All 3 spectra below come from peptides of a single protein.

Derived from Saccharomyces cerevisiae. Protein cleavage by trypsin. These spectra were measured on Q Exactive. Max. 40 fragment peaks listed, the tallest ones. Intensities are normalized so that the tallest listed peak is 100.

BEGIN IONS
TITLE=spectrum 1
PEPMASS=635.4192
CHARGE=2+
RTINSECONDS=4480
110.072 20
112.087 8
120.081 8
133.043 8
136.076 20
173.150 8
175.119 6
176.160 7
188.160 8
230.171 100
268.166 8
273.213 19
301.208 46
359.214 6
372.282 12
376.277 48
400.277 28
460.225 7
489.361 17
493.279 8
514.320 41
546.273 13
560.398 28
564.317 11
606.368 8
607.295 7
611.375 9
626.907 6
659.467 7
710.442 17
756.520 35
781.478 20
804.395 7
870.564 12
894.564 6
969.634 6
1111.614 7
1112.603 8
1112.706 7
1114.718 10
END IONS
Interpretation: [TMT6plex]-AVNPVAIK[TMT6plex] (high, 99%)
Matched peaks: 376.277 (y1) | 489.361 (y2) | 560.398 (y3) | 659.467 (y4) | 756.520 (y5) | 870.564 (y6) | 969.634 (y7) | 301.208 (b1) | 400.277 (b2) | 514.320 (b3) | 611.375 (b4) | 710.442 (b5) | 781.478 (b6) | 894.564 (b7) | 273.213 (a1) | 372.282 (a2) | 626.907 (parent-NH3^2+) | 268.166 (PVA internal) | 230.171 (intact tag)

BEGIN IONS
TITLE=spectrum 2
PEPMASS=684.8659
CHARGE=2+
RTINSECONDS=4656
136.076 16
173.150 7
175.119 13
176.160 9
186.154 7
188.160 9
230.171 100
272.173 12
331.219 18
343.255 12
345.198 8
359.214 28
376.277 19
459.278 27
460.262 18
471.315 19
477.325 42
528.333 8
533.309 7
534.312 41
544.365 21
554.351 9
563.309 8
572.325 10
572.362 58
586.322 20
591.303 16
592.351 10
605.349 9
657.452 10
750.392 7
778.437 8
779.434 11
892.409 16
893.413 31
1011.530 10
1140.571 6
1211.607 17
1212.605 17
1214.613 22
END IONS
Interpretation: [TMT6plex]-ETMWDTK[TMT6plex] (high, 99%)
Matched peaks: 376.277 (y1) | 477.325 (y2) | 592.351 (y3) | 778.437 (y4) | 359.214 (b1) | 460.262 (b2) | 591.303 (b3) | 892.409 (b5) | 331.219 (a1) | 563.309 (a3) | 230.171 (intact tag)

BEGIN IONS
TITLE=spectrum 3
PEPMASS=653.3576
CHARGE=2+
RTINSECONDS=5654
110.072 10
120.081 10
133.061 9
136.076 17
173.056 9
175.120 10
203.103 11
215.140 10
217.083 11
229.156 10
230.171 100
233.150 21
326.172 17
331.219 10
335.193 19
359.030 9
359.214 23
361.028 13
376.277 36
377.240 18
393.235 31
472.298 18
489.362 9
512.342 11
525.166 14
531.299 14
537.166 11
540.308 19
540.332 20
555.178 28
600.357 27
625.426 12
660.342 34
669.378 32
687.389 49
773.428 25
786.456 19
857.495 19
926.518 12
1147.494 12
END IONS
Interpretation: [TMT6plex]-EIQSVASETL (high, 99%)
Matched peaks: 233.150 (y2) | 359.214 (b1) | 472.298 (b2) | 600.357 (b3) | 687.389 (b4) | 786.456 (b5) | 857.495 (b6) | 215.140 (y2-H2O) | 669.378 (b4-H2O) | 926.518 (b7-H2O) | 331.219 (a1) | 230.171 (intact tag)

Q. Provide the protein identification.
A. Elongation factor 3A (YEF3, P16521).

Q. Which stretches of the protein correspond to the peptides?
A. EIQSVASETL (105-114), AVNPVAIK (120-127), ETMWDTK (177-183).

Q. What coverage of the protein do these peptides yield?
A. That is 25 of 1044 residues, so 2%.